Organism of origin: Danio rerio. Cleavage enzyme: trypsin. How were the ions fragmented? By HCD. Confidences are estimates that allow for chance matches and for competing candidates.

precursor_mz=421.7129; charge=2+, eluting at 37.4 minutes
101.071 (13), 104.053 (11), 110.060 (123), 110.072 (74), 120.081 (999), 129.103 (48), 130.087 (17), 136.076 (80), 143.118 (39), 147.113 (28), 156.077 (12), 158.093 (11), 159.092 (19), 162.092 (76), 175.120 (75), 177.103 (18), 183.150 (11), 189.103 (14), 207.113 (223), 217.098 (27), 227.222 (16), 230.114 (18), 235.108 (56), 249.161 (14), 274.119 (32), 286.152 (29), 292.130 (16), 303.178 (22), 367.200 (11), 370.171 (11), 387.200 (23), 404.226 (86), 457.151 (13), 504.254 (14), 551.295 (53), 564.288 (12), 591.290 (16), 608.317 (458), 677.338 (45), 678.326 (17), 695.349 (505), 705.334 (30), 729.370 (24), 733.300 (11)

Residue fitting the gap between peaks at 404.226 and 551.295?
With a residue mass of 147.068, phenylalanine (F) matches the gap of 147.069.

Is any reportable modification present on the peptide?
None to report.

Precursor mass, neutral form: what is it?
Take the m/z, subtract 1.00728, multiply what remains by 2, and you get 841.411 Da.

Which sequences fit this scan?
FSGFTQR
Assignment confidence: very strong, 99%

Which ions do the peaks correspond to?
101.07 = Q immonium, 120.08 = F immonium, 158.09 = y1-NH3, 175.12 = y1, 207.11 = a2, 217.10 = b2-H2O, 230.11 = int TQ, 235.11 = b2, 274.12 = b3-H2O, 286.15 = y2-NH3, 292.13 = b3, 303.18 = y2, 387.20 = y3-NH3, 404.23 = y3, 551.30 = y4, 591.29 = y5-NH3, 608.32 = y5, 677.34 = y6-H2O, 678.33 = y6-NH3, 695.35 = y6

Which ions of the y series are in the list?
y1, y2, y3, y4, y5 and y6.

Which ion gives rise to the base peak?
The ion observed at m/z 120.081 is F immonium. It represents the immonium ion of phenylalanine.

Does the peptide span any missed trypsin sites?
None were missed.

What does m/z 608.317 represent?
m/z 608.317, ion y5, the last 5 residues (GFTQR), charge 1+.